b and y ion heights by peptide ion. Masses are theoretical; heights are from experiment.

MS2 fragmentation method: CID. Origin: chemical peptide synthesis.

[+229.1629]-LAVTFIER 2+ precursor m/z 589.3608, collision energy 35
[175.119, 54] [y1]
[282.661, 3] [y4^2]
[304.162, 9] [y2]
[343.254, 100] [b1]
[382.719, 13] [y6^2]
[414.291, 88] [b2]
[417.246, 12] [y3]
[418.237, 4] [y7^2]
[513.360, 81] [b3]
[564.314, 22] [y4]
[614.407, 59] [b4]
[665.362, 39] [y5]
[761.476, 62] [b5]
[764.430, 46] [y6]
[835.467, 83] [y7]
[874.560, 45] [b6]
[1003.603, 62] [b7]

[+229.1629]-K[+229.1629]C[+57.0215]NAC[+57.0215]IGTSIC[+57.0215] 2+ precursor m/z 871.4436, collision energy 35
[292.133, 2] [y2]
[537.234, 2] [y5]
[546.788, 27] [b5^2]
[587.428, 7] [b1]
[603.330, 25] [b6^2]
[631.841, 20] [b7^2]
[650.318, 3] [y6]
[682.365, 48] [b8^2]
[725.881, 100] [b9^2]
[747.459, 2] [b2]
[782.423, 46] [b10^2]
[810.348, 2] [y7]
[861.502, 5] [b3]
[932.539, 10] [b4]
[1092.569, 10] [b5]
[1205.654, 17] [b6]
[1262.675, 6] [b7]
[1363.723, 7] [b8]
[1450.755, 3] [b9]
[1563.839, 3] [b10]

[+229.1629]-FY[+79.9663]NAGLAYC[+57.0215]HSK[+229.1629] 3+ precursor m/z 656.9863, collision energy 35
[300.687, 24] [y3^2]
[376.276, 54] [y1]
[377.239, 13] [b1]
[380.702, 27] [y4^2]
[462.234, 37] [y5^2]
[463.308, 100] [y2]
[497.753, 37] [y6^2]
[554.295, 11] [y7^2]
[582.805, 22] [y8^2]
[600.367, 87] [y3]
[618.324, 31] [y9^2]
[620.268, 12] [b2]
[675.345, 3] [y10^2]
[734.311, 11] [b3]
[753.826, 11] [b10^2]
[760.397, 38] [y4]
[796.860, 17] [y11^2]
[797.342, 18] [b11^2]
[805.348, 16] [b4]
[862.370, 60] [b5]
[923.461, 20] [y5]
[975.454, 35] [b6]
[994.498, 9] [y6]
[1046.491, 56] [b7]
[1164.603, 1] [y8]
[1209.554, 21] [b8]
[1369.585, 8] [b9]

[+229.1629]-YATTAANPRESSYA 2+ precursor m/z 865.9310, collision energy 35
[393.234, 43] [b1]
[427.182, 1] [y4]
[464.271, 34] [b2]
[556.225, 2] [y5]
[565.318, 32] [b3]
[583.775, 5] [y11^2]
[588.322, 18] [b9^2]
[634.299, 6] [y12^2]
[652.843, 20] [b10^2]
[666.366, 27] [b4]
[669.818, 3] [y13^2]
[696.359, 19] [b11^2]
[712.326, 5] [y6]
[737.403, 48] [b5]
[739.875, 32] [b12^2]
[808.440, 67] [b6]
[809.379, 88] [y7]
[821.407, 70] [b13^2]
[922.483, 100] [b7]
[923.422, 72] [y8]
[994.459, 47] [y9]
[1019.536, 1] [b8]
[1065.496, 37] [y10]
[1166.544, 60] [y11]
[1175.637, 2] [b9]
[1267.591, 53] [y12]
[1304.680, 1] [b10]
[1338.628, 71] [y13]

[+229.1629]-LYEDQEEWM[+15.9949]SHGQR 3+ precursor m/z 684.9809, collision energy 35
[343.254, 15] [b1]
[360.199, 54] [y3]
[459.206, 23] [y7^2]
[497.258, 38] [y4]
[506.318, 23] [b2]
[523.727, 15] [y8^2]
[584.290, 85] [y5]
[635.360, 54] [b3]
[731.325, 46] [y6]
[750.387, 100] [b4]
[847.372, 31] [b11^2]
[875.883, 15] [b12^2]
[878.446, 38] [b5]
[917.405, 46] [y7]
[939.912, 38] [b13^2]
[1007.488, 46] [b6]
[1046.447, 15] [y8]
[1136.531, 77] [b7]
[1322.610, 8] [b8]

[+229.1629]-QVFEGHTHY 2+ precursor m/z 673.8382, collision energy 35
[279.127, 1] [y4^2]
[319.140, 45] [y2]
[358.229, 12] [b1]
[372.159, 1] [y6^2]
[420.188, 17] [y3]
[445.693, 1] [y7^2]
[457.297, 11] [b2]
[464.248, 14] [b6^2]
[495.227, 1] [y8^2]
[514.772, 37] [b7^2]
[557.247, 5] [y4]
[583.301, 100] [b8^2]
[604.366, 12] [b3]
[614.268, 25] [y5]
[733.408, 47] [b4]
[743.311, 3] [y6]
[790.430, 21] [b5]
[890.379, 7] [y7]
[927.489, 52] [b6]
[989.448, 7] [y8]
[1028.536, 69] [b7]

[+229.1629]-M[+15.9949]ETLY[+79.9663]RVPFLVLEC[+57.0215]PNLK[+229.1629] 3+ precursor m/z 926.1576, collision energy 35
[376.276, 12] [y1]
[377.206, 4] [b1]
[430.747, 3] [y5^2]
[489.360, 6] [y2]
[506.248, 2] [b2]
[551.810, 2] [y7^2]
[560.259, 4] [b6^2]
[601.344, 3] [y8^2]
[603.403, 3] [y3]
[607.296, 2] [b3]
[609.793, 4] [b7^2]
[657.886, 3] [y9^2]
[700.456, 35] [y4]
[720.380, 5] [b4]
[731.420, 6] [y10^2]
[731.854, 6] [b9^2]
[779.947, 10] [y11^2]
[788.396, 15] [b10^2]
[829.481, 7] [y12^2]
[837.930, 26] [b11^2]
[860.486, 25] [y5]
[894.472, 100] [b12^2]
[907.532, 26] [y13^2]
[958.993, 13] [b13^2]
[963.410, 1] [b5]
[989.529, 15] [y6]
[1029.047, 4] [y14^2]
[1039.009, 21] [b14^2]
[1085.589, 2] [y15^2]
[1087.535, 4] [b15^2]
[1102.613, 17] [y7]
[1119.511, 1] [b6]
[1136.112, 6] [y16^2]
[1144.557, 3] [b16^2]
[1200.634, 6] [y17^2]
[1201.681, 10] [y8]
[1218.579, 5] [b7]
[1314.765, 4] [y9]
[1315.632, 3] [b8]
[1461.834, 1] [y10]
[1558.886, 4] [y11]